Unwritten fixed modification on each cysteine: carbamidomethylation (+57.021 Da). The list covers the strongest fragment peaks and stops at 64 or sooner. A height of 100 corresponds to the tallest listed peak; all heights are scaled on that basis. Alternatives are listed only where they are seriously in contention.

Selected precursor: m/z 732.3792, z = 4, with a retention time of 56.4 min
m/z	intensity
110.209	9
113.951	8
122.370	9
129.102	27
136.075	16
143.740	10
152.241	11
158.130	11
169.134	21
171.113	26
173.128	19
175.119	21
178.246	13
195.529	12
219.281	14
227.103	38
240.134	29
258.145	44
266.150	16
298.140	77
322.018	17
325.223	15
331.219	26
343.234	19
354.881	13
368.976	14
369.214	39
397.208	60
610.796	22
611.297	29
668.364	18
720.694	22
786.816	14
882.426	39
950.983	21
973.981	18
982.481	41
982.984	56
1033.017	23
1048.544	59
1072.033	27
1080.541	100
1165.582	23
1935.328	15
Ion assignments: y1 +R at 175.119, y2 +R at 331.219, y9^2 at 610.796, y14^2 at 882.426, y16^2 +SL at 982.481, y18^2 +PV at 1080.541, y18^3 at 720.694, y20^2 +AV at 1165.582, b2 +IG at 171.113, b3 +S at 258.145, b7 at 668.364, y18-CH4SO^2 at 1048.544, y18-NH3^2 at 1072.033, b3-H2O at 240.134, int PE at 227.103, int PEA at 298.140, int PEAV at 397.208, imm. Y at 136.075, y9^2 isotope at 611.297, y16^2 isotope at 982.984
First choice: IGSLPEAVPVSLSEVLDHVIDYM[Oxidation]DRR
Posterior probability: 90%
Mods: oxidation on M23 | Elemental formula: C128H208N34O42S | Explained intensity: 67% | Backbone bonds with an ion: 10 of 25 | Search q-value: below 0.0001

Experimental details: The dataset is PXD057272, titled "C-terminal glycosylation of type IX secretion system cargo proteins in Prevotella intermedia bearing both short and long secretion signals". Sample source (organism): Prevotella intermedia ATCC 25611 = DSM 20706. The sample: strain: ATCC 25611; medium: brain-heart infusion and tryptic soy broth with hemin, vitamin K and cysteine; time: 24 h growth. The protease here was trypsin. Instrument of acquisition: Orbitrap Fusion Lumos.